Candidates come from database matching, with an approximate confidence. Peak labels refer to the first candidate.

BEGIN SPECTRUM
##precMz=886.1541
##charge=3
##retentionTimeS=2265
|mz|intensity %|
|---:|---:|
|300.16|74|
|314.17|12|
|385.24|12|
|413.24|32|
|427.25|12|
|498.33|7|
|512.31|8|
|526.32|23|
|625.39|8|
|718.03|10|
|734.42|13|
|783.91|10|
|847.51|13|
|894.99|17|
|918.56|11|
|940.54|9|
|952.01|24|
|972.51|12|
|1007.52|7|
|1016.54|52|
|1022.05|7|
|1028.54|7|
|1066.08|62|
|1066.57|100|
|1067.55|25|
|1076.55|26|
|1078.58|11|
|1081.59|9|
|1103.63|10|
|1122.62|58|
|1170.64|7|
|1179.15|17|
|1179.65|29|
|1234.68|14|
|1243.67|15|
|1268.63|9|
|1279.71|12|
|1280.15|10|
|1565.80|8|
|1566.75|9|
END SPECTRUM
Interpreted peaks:
- y6+, 734.42
- y7+ +L, 847.51
- y10+ +GQA, 1103.63
- y16++, 894.99
- y17++ +N, 952.01
- y18++ +E, 1016.54
- y19++ +V, 1066.08
- y20++ +L, 1122.62
- y21++ +I, 1179.15
- y22++ +E, 1243.67
- b3+ +VAE, 300.16
- b4+ +I, 413.24
- b5+ +L, 526.32
- b6+ +V, 625.39
- b10+, 1081.59
- b22++, 1234.68
- y18-H2O++, 1007.52
- y21-NH3++, 1170.64
- a4+, 385.24
- a5+, 498.33
- internal AEI, 314.17
- internal AEIL, 427.25
- y21++ isotope, 1179.65
Call: VAEILVENGRPVEFGQALFRIEVA
Certainty: almost certain, 99%
Mods: none
Calculated monoisotopic mass: 2655.4384 Da
Share of listed intensity explained: 65%
Bonds covered: 12 of 23
Neutral mass: 2655.440 Da
Order taken from the database: V1-A2, G9-R10, P11-F14, G15-A17, F19-E22, V23-A24

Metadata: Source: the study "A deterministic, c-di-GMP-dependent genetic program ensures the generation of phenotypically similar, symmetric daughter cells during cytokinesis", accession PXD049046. Origin (species): Myxococcus xanthus. Conditions of this sample: material: cells; treatment: biotin 100 µM and cephalexin 35 µg/ml; time: 4 h; medium: 1% CTT liquid medium; extract: streptavidin enrichment of biotinylated proteins, on-bead tryptic digest. Protease: trypsin. Mass spectrometer Orbitrap Exploris 480, fragmentation HCD.